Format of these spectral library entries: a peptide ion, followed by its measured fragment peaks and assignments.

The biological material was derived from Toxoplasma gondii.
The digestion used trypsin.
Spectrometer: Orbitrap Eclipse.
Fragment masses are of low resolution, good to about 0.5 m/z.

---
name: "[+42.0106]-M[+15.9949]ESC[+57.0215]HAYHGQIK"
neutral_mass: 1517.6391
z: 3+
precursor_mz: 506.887
peaks:
  109.99: 5  # immonium H
  129.13: 12  # y(1)-18
  130.18: 9
  147.08: 8  # y(1)
  175.18: 11
  183.07: 6
  187.11: 8
  190.09: 12  # b(1)
  251.10: 8
  253.17: 5
  393.57: 6
  397.42: 6
  406.31: 17  # b(3)
  431.74: 6
  436.53: 5
  445.20: 6  # y(4)
  449.41: 6
  457.51: 7
  461.41: 8
  466.30: 12
  471.35: 15
  474.99: 100
  476.04: 7
  477.12: 9  # y(8)(2+)
  479.19: 7
  485.55: 13
  486.30: 9
  488.93: 11
  497.76: 15
  498.47: 18
  512.18: 7
  520.39: 6
  582.53: 5  # y(5)
  600.73: 9  # y(10)(2+)
  653.67: 6
  656.58: 7
  665.62: 8  # y(11)(2+)
  674.53: 6
  692.11: 7
  754.40: 8
Chance of being right: 0.99

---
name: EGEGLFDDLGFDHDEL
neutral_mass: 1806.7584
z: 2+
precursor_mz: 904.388
peaks:
  120.13: 21  # immonium F
  169.14: 18  # b(2)-18
  187.03: 45  # b(2)
  244.09: 17
  298.13: 23  # b(3)-18
  344.19: 18
  355.17: 70  # b(4)-18
  356.08: 15  # b(4)-18+i
  384.22: 16
  440.27: 46
  441.30: 19
  458.33: 36  # a(5)
  468.22: 49  # b(5)-18
  491.34: 28
  492.27: 16
  513.29: 36  # y(4)
  572.29: 17
  605.34: 15  # a(6)
  615.34: 14  # b(6)-18
  628.36: 37  # y(5)
  685.43: 35
  775.47: 21  # y(6)
  784.65: 15
  814.53: 22  # y(7)-18
  832.46: 83  # y(7)
  833.42: 24  # y(7)+i
  915.56: 22
  945.55: 37  # y(8)
  1044.59: 17
  1060.61: 48  # y(9)
  1061.57: 23  # y(9)+i
  1062.63: 15
  1175.60: 69  # y(10)
  1176.63: 30  # y(10)+i
  1191.58: 19
  1304.67: 17  # y(11)-18
  1322.73: 100  # y(11)
  1323.71: 69  # y(11)+i
  1435.78: 18  # y(12)
  1492.80: 21  # y(13)
Chance of being right: 0.99